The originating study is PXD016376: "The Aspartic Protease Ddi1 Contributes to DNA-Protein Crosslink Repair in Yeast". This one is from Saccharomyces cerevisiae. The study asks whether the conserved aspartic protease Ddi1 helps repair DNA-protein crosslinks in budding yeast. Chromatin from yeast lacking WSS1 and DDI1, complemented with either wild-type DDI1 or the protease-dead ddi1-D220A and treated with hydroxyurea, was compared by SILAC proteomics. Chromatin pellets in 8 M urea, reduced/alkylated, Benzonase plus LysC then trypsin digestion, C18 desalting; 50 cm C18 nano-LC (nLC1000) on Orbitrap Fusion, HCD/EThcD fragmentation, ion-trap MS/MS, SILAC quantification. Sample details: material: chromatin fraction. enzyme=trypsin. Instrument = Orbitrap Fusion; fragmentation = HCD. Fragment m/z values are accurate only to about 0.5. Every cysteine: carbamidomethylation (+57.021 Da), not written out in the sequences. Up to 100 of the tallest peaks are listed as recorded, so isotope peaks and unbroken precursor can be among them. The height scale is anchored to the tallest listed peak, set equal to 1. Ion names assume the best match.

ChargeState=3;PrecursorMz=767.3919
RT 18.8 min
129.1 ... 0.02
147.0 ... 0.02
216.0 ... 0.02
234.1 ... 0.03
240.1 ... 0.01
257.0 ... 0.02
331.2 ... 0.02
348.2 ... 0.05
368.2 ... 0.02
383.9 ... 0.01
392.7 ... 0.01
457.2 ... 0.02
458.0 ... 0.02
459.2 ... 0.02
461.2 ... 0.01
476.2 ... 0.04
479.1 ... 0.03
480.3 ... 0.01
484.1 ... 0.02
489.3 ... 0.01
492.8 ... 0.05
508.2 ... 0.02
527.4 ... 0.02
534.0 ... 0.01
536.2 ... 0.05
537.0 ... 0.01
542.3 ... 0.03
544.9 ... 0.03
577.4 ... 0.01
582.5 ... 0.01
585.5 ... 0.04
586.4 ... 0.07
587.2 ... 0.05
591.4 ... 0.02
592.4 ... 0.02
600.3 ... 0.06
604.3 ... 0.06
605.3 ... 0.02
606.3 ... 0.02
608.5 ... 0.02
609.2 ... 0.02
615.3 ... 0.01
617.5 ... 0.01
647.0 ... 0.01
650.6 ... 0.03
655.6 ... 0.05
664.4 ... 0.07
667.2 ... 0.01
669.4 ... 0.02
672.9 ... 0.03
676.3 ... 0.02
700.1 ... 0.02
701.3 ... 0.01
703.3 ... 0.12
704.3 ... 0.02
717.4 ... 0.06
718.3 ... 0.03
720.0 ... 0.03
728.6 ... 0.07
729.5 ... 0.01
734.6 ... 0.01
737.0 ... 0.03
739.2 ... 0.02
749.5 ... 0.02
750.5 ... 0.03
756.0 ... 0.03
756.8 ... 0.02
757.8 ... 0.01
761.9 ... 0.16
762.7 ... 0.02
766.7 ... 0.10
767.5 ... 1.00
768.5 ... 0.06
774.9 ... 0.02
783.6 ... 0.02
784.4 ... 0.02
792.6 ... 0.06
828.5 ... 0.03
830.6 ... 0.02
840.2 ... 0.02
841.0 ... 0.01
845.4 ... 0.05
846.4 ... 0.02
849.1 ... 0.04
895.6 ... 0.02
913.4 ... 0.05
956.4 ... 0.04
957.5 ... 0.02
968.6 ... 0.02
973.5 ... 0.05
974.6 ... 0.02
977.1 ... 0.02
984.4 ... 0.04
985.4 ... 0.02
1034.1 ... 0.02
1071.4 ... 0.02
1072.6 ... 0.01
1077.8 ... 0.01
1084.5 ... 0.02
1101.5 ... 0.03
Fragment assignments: 147.0 = y1 +K; 234.1 = y2 +S; 348.2 = y3 +N; 476.2 = y4 +Q; 604.3 = y5 +Q; 717.4 = y6 +L; 845.4 = y7 +Q; 973.5 = y8 +Q; 1101.5 = y9 +Q; 615.3 = y10^2 +Q; 542.3 = b4; 784.4 = b6 +LE; 392.7 = b6^2; 913.4 = b7 +E; 457.2 = b7^2; 984.4 = b8 +A; 492.8 = b8^2; 1071.4 = b9 +S; 536.2 = b9^2; 600.3 = b10^2 +Q; 664.4 = b11^2 +Q; 728.6 = b12^2 +Q; 792.6 = b13^2 +Q; 849.1 = b14^2 +L; 977.1 = b16^2 +QQ; 1034.1 = b17^2 +N; 129.1 = y1-H2O; 331.2 = y3-NH3; 459.2 = y4-NH3; 605.3 = y5 M+1; 718.3 = y6 M+1; 846.4 = y7 M+1; 974.6 = y8 M+1; 985.4 = b8 M+1; 1072.6 = b9 M+1
Sequence: KRQELEEASQQQQLQQNSK
Confidence: secure
Chemical formula: C93H158N32O36
Error: +1.0 ppm
Intensity explained: 31%
Bond coverage: 14 of 18
Taxon: Saccharomyces cerevisiae
Observed mass: 2299.154 Da